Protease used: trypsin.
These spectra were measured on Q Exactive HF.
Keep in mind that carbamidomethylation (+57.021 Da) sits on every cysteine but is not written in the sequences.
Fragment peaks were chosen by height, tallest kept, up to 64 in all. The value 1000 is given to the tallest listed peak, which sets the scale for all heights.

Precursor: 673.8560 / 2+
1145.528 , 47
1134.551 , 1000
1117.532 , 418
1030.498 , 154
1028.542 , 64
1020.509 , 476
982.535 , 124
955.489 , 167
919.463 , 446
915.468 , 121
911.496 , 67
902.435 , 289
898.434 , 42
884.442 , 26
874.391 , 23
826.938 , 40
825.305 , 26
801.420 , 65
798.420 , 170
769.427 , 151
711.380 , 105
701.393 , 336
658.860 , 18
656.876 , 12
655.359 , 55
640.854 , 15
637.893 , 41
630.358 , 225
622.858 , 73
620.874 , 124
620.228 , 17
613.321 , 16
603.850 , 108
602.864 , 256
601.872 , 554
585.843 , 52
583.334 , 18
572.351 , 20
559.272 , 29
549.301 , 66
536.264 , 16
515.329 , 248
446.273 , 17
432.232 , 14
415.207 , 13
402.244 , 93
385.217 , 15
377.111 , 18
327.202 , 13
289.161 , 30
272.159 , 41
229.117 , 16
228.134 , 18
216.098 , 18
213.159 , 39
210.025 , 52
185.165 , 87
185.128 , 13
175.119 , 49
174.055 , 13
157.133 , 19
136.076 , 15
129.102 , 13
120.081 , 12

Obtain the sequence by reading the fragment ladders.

Precursor at m/z 673.8560 and 2+, hence neutral mass 1345.697 Da.

y ions read from the C-terminal end; the starting point is water plus a proton (19.018):
y1 175.119: +156.101 = R
y2 289.161: +114.042 = N
y3 402.244: +113.083 = L/I
y4 515.329: +113.085 = L/I
y5 630.358: +115.029 = D
y6 701.393: +71.035 = A
y ion 919.463: +218.070 = tentatively A + M(+15.99), or M + S, order unknown
y ion 1020.509: +101.046 = T
y ion 1134.551: +114.042 = N
The last y ion falls 212.15 short of MH+, which corresponds to tentatively L/I + V, order unknown

The b series is read from the N-terminus and starts from a proton (1.007):
b2 213.159: +212.152 = tentatively L/I + V, order unknown
b3 327.202: +114.043 = N

These singly charged ions give only part of the sequence: <212.152>NT<218.070>ADLLNR. Read L as L or I.

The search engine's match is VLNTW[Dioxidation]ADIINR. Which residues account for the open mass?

- VL: calculated 212.152, observed 212.152
- W[Dioxidation]: calculated 218.069, observed 218.070
Total: 1345.699 Da calculated, 1345.697 Da from the precursor.

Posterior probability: 90%
Assigned peaks:
y9	1134.551
y8	1020.509
y7	919.463
y9-NH3	1117.532
y6	701.393
y7-NH3	902.435
y4	515.329
y5	630.358
y3	402.244
a2	185.165
y1	175.119
b2	213.159
y2	289.161
y9-NH3^2	559.272
internal LN	228.134
internal NT	216.098
internal DI	229.117
y3-NH3	385.217
b3	327.202